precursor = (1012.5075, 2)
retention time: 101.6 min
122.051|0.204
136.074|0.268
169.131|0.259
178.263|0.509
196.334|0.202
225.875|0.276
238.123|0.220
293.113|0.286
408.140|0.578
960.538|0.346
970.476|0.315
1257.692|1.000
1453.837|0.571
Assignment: YEDYPVPSISEEELLIK [strong]
Formula: C93H142N18O32; Theoretical neutral mass: 2023.0038 Da; Intensity explained: 42%; Residues the ladder does not order: Y1-E2, Y4-V6, P7-K17
Explained peaks: 1257.692 [y11], 408.140 [b3], 293.113 [b2], 136.074 [immonium Y]

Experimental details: Enzyme: trypsin. Fragmentation method: HCD.